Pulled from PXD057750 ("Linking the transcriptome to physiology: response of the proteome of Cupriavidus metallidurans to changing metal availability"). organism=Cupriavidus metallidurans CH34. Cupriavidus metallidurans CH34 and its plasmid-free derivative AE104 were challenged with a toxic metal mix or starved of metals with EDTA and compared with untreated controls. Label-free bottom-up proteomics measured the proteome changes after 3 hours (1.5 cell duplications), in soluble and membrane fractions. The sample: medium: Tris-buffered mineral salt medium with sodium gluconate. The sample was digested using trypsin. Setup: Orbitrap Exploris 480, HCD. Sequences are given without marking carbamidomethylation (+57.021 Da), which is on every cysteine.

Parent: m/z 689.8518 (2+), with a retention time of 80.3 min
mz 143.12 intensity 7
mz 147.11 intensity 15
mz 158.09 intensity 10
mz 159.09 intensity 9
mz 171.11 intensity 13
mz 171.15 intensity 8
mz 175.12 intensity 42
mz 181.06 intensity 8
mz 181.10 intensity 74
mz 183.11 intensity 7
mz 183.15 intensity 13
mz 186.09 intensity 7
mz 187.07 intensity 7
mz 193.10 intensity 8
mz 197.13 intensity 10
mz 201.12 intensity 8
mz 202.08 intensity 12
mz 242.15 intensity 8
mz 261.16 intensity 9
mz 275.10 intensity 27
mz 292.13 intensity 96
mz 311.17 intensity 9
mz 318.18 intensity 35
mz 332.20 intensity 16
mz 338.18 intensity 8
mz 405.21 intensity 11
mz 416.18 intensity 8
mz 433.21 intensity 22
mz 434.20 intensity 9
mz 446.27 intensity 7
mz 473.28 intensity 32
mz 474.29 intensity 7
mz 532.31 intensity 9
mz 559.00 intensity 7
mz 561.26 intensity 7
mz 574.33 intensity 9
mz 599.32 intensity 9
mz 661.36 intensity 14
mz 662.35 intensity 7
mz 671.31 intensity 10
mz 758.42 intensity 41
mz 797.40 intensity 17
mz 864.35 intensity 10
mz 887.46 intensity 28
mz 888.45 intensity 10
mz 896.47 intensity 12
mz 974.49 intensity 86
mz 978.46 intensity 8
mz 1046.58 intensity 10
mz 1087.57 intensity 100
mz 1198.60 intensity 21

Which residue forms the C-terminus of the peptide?
R = arginine.

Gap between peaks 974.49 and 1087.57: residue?
Delta = 113.08; match: leucine or isoleucine (L/I) (residue mass 113.08).

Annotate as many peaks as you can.
y1 +R 175.12 | y4 +QAV 473.28 | y7 +GID 758.42 | y8 +E 887.46 | y9 +S 974.49 | y10 +L 1087.57 | b2 +YQ 292.13 | b3 +L 405.21 | y1-17 158.09 | y11-17 1198.60 | y11-18(2+) 599.32 | b2-17 275.10 | internal GI-28 143.12 | internal GI 171.11 | internal LS-18 183.11 | internal EG 187.07 | internal LS 201.12 | internal QL 242.15

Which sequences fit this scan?
#1 YQLSEGIDQAVR (prob. 0.99)

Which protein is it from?
Uncharacterized protein (Rmet_3421, Q1LHT3), residues 41 to 52.